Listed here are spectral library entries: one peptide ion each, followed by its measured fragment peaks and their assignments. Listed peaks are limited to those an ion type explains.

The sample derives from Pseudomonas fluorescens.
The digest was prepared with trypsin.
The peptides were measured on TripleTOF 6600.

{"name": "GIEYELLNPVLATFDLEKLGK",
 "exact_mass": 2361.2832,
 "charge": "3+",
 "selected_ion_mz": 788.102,
 "ms2": [[86.097, 147, "imm L/I"], [102.055, 46, "imm E"], [136.074, 46, "imm Y"], [143.119, 363, "a2"], [169.135, 26, "internal PV-CO"], [171.114, 313, "b2"], [197.130, 29, "internal PV"], [265.120, 52, "internal EY-CO"], [293.114, 56, "internal EY"], [300.154, 156, "b3"], [341.219, 32, "internal LLN"], [404.142, 79, "internal EYE-H2O"], [406.197, 36, "internal IEY"], [422.156, 34, "internal EYE"], [592.259, 163, "b5"], [687.438, 44, "y6"], [705.345, 140, "b6"], [802.463, 64, "y7"], [818.423, 148, "b7"], [949.529, 49, "y8"], [1050.582, 221, "y9"], [1103.606, 27, "y10-H2O"], [1121.623, 354, "y10"], [1234.708, 300, "y11"], [1333.772, 48, "y12"], [1430.830, 730, "y13"], [1544.870, 507, "y14"], [1657.947, 428, "y15"], [1771.040, 641, "y16"], [1900.074, 704, "y17"], [2063.141, 999, "y18"], [2192.189, 506, "y19"]]}
Confidence: 0.99

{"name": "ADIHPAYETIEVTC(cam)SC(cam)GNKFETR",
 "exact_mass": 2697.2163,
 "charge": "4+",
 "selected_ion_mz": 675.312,
 "ms2": [[86.097, 138, "imm L/I"], [437.213, 29, "b4"], [552.279, 29, "y4"], [605.303, 24, "b6"], [768.366, 71, "b7"], [897.412, 176, "b8"], [901.413, 36, "y15^2"], [980.447, 231, "b9-H2O"], [998.456, 370, "b9"], [1098.498, 83, "y9"], [1111.542, 70, "b10"], [1240.581, 28, "b11"], [1258.525, 37, "y10"], [1359.584, 452, "y11"], [1458.647, 409, "y12"], [1569.672, 60, "y13-H2O"], [1587.685, 999, "y13"], [1700.781, 60, "y14"]]}
Confidence: 0.99

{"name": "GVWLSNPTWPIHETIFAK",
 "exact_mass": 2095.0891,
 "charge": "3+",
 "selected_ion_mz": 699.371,
 "ms2": [[86.098, 64, "imm L/I"], [129.104, 91, "a2"], [157.098, 30, "b2"], [159.092, 214, "imm W"], [272.173, 42, "internal WL-CO"], [300.170, 25, "internal WL"], [343.177, 153, "b3"], [456.265, 64, "b4"], [543.292, 52, "b5"], [639.328, 39, "b6-H2O"], [693.701, 27, "precursor-NH3^3"], [708.392, 22, "y6"], [845.449, 61, "y7"], [1055.589, 443, "y9"], [1241.666, 95, "y10"], [1439.769, 47, "y12"], [1553.820, 168, "y13"], [1640.837, 909, "y14"], [1753.927, 345, "y15"], [1940.006, 173, "y16"], [2096.093, 999, "precursor"]]}
Confidence: 0.99

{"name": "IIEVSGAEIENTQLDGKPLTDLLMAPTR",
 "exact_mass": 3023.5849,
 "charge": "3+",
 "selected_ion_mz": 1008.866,
 "ms2": [[86.097, 110, "imm L/I"], [199.180, 172, "a2"], [227.176, 134, "b2"], [356.220, 153, "b3"], [373.218, 29, "y3"], [444.252, 40, "y4"], [455.283, 48, "b4"], [542.316, 28, "b5"], [801.466, 69, "y7"], [1017.535, 32, "y9"], [1213.623, 39, "y22^2"], [1227.674, 658, "y11"], [1412.797, 151, "y13"], [1527.814, 93, "y14"], [1984.052, 43, "y18"], [2113.097, 86, "y19"], [2226.175, 164, "y20"], [2355.214, 232, "y21"], [2483.279, 506, "y23"], [2570.313, 999, "y24"], [2669.376, 283, "y25"], [2780.409, 35, "y26-H2O"], [2798.419, 636, "y26"]]}
Confidence: 0.99